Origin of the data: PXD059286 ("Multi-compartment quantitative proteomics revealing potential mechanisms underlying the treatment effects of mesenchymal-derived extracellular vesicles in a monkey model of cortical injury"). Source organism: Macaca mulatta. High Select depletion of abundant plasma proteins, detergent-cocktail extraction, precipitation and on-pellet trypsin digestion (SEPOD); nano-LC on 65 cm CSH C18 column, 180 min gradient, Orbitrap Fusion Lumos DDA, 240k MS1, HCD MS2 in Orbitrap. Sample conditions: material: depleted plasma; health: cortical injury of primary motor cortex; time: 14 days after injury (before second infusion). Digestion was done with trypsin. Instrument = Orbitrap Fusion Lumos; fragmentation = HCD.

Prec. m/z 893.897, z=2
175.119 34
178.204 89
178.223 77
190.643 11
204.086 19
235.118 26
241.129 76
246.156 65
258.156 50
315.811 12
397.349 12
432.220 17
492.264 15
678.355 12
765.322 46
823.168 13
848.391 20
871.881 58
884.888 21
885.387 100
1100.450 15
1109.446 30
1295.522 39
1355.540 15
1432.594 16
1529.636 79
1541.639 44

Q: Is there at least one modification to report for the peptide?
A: Yes, it carries carbamidomethylation on C6 and carbamidomethylation on C7.

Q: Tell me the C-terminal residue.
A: R = arginine.

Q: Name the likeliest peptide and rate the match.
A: TRPHWC[Carbamidomethyl]C[Carbamidomethyl]TQQGEAR (secure)

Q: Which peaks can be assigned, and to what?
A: 885.39 = parent-NH3(2+) | 1529.64 = y12 | 241.13 = b2-NH3 | 246.16 = y2 | 258.16 = b2 | 765.32 = y12(2+) | 1541.64 = b12 | 1295.52 = y10 | 175.12 = y1 | 1109.45 = y9 | 235.12 = int(PH) | 884.89 = parent-H2O(2+) | 432.22 = y4 | 1432.59 = y11 | 492.26 = b4

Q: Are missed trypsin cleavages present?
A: None present.

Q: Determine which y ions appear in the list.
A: y1, y2, y4, y9, y10, y11 and y12.